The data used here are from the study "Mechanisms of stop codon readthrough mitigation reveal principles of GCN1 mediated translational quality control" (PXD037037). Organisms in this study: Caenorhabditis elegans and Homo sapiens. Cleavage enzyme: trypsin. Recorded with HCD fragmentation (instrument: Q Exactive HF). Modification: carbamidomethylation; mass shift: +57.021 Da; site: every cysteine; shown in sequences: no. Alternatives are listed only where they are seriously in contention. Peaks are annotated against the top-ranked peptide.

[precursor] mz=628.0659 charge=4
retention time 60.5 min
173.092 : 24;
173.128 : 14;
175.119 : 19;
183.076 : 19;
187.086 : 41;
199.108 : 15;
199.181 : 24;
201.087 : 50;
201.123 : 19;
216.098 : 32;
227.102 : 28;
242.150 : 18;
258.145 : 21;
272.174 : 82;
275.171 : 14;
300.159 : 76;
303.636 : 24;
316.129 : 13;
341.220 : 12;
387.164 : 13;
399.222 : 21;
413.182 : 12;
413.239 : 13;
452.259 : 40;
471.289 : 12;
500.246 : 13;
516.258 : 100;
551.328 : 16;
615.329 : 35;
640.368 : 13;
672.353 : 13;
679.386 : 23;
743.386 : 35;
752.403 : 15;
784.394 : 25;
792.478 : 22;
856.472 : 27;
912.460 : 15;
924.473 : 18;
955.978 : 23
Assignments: y2+ = 275.17; y5+ = 672.35; y13++ = 784.39; y16++ = 912.46; y17++ = 955.98; b4+ = 500.25; b7+ = 743.39; y2-NH3+ = 258.15; y13-CH4SO++ = 752.40; b9-H2O+ = 924.47; a2+ = 272.17; internal SGA = 216.10
Proposed sequence: LWEAVSGAQPVGREEVEHM(ox)IQK
How sure: high
Modifications: oxidation on M19
Elemental formula: C109H173N31O35S
Theoretical neutral mass: 2508.2431 Da
Matched intensity: 29%
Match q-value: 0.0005
Observed mass: 2508.234 Da
Probable co-eluting peptide: VAEVLQVPPM(ox)R, charge 2, m/z 627.85; its peaks: y1+ = 175.12; b3+ = 300.16; y4+ = 516.26; y5+ = 615.33; b6+ = 640.37; y7+ = 856.47